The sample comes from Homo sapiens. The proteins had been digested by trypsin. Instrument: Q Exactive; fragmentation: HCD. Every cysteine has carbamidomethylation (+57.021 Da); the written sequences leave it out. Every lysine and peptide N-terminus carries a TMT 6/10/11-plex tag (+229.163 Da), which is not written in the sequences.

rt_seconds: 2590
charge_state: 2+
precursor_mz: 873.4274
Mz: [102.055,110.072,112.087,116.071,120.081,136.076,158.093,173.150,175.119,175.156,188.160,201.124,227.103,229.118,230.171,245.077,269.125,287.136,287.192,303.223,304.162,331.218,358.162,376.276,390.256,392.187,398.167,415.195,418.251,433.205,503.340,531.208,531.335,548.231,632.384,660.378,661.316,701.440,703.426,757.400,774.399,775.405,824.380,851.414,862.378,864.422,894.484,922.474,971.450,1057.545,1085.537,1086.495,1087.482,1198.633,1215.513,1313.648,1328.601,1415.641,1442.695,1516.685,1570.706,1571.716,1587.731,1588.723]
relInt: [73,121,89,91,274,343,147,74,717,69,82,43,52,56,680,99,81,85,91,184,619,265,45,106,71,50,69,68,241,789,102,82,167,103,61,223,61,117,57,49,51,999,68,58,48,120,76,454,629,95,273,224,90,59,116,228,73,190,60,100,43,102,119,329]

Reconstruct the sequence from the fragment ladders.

The neutral mass of the precursor (m/z 873.4274, 2+) is 1744.840 Da.

The y series is read from the C-terminus and starts from water plus a proton (19.018):
y1 175.119: +156.101 = R
y2 304.162: +129.043 = E
y3 433.205: +129.043 = E
y4 548.231: +115.026 = D
y5 661.316: +113.085 = L/I
y6 824.380: +163.064 = Y
y7 971.450: +147.070 = F
y9 1215.513: +244.063 = perhaps D + E (order unknown)
y10 1328.601: +113.088 = L/I
y11 1415.641: +87.040 = S
Final y -> MH+: 330.21 = T with the terminal +229.16

With a proton (1.007) as the starting point, the b ladder from the N-terminus reads:
b1 331.218: +330.211 = T with the terminal +229.16
b2 418.251: +87.033 = S
b3 531.335: +113.084 = L/I
b4 660.378: +129.043 = E
b5 775.405: +115.027 = D
b6 922.474: +147.069 = F
b7 1085.537: +163.063 = Y
b9 1313.648: +228.111 = perhaps D + L/I, or E + V, or M + P (order unknown)
b10 1442.695: +129.047 = E
Spacing between the final b ion and MH+ minus water: 285.14 = perhaps E + R, or V + W (order unknown)

The spectrum matches TSLEDFYLDEER, whose calculated mass is 1744.836 Da. Telling L from I takes more than these masses.

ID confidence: confident
Peak assignments: 175.119 y1; 304.162 y2; 433.205 y3; 548.231 y4; 661.316 y5; 824.380 y6; 971.450 y7; 1215.513 y9; 1328.601 y10; 1415.641 y11; 331.218 b1; 418.251 b2; 531.335 b3; 660.378 b4; 775.405 b5; 922.474 b6; 1085.537 b7; 1313.648 b9; 1442.695 b10; 158.093 y1-NH3; 287.136 y2-NH3; 415.195 y3-H2O; 531.208 y4-NH3; 757.400 b5-H2O; 303.223 a1; 390.256 a2; 503.340 a3; 632.384 a4; 894.484 a6; 1057.545 a7; 864.422 precursor-H2O²⁺; 201.124 SL internal; 229.118 LD internal; 245.077 ED internal; 358.162 LED internal; 102.055 Imm-E; 112.087 Imm-R-NH3; 120.081 Imm-F; 136.076 Imm-Y; 230.171 whole tag